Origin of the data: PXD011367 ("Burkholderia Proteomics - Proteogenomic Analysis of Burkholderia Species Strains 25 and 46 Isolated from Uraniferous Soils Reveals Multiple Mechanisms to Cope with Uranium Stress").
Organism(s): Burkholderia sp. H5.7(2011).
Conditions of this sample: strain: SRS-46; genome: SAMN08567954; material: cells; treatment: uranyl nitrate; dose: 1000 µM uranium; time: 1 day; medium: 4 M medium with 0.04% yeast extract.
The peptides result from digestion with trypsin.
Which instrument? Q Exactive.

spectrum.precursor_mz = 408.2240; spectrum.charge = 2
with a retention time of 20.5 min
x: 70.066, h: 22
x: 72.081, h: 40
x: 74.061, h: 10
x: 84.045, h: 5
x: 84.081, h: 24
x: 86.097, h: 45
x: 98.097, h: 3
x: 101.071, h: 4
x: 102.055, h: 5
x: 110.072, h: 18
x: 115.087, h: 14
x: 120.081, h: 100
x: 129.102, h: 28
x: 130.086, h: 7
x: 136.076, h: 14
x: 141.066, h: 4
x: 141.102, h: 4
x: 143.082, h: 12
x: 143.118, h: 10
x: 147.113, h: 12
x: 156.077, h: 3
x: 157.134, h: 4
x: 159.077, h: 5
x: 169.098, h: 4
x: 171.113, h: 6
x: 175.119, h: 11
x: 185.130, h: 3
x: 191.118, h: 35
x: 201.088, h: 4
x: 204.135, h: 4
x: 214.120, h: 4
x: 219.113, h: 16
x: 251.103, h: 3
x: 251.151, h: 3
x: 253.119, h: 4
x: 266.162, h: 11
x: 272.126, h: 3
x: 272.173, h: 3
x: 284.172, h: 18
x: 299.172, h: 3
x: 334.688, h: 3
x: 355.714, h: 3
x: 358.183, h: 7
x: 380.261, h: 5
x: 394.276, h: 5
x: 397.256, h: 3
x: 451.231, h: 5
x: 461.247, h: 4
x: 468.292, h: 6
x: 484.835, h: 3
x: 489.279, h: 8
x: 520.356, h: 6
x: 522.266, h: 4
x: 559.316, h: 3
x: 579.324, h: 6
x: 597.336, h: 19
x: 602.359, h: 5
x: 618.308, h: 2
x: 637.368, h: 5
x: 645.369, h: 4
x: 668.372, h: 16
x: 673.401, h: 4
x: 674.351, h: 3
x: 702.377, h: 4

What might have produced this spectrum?
FAEAIHK
ID confidence: 99%

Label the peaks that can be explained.
84.045	imm. E-H2O
84.081	imm. K-NH3
86.097	imm. L/I
102.055	imm. E
110.072	imm. H
120.081	imm. F
129.102	y1-H2O
130.086	y1-NH3
147.113	y1
157.134	internal-AI-CO
185.130	internal-AI
191.118	a2
201.088	internal-AE
219.113	b2
251.151	internal-IH
266.162	y2-H2O
272.126	internal-AEA
284.172	y2
299.172	y5^2
334.688	y6^2
397.256	y3
451.231	internal-EAIH
468.292	y4
579.324	y5-H2O
597.336	y5
668.372	y6
Probable second peptide in the scan: AAAIVTNR (2+, m/z 408.24): b2 143.082, y1 175.119, b3 214.120, y4 489.279, y5 602.359, y6 673.401